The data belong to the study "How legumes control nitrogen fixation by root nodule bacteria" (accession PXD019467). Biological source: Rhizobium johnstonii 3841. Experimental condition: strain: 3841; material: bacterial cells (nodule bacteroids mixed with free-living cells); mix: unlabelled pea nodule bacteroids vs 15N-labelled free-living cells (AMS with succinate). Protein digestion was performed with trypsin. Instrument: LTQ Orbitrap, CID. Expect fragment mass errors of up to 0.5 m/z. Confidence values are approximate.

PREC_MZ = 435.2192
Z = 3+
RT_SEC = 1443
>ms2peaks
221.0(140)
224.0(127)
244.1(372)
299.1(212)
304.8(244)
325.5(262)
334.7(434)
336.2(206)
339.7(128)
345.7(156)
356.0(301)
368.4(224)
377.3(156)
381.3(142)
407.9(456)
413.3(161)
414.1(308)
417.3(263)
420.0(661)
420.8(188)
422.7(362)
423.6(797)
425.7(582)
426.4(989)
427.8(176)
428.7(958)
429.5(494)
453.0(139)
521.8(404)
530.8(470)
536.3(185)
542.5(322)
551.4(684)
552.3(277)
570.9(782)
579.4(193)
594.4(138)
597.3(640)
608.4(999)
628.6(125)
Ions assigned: 221.0 b2, 244.1 y2, 304.8 y6^2, 339.7 b6-H2O^2, 368.4 b7-H2O^2, 377.3 b7^2, 381.3 y3, 427.8 y8^2, 530.8 b10^2, 542.5 y10^2, 551.4 y5, 552.3 y5 iso1, 570.9 y11^2, 579.4 b11^2 or b5-H2O, 597.3 b5, 608.4 y6
Sequence: YGTQM[Oxidation]VGGIHPK [0.99]
Modifications: oxidation on M5; Theoretical neutral mass: 1302.6391 Da; Intensity explained: 40%; Protein: Succinate--CoA ligase [ADP-forming] subunit alpha (sucD, Q1MAW3); Residues: 32-43; Protein's organism: Rhizobium johnstonii; Order not shown by the fragments: T3-Q4, G8-I9, P11-K12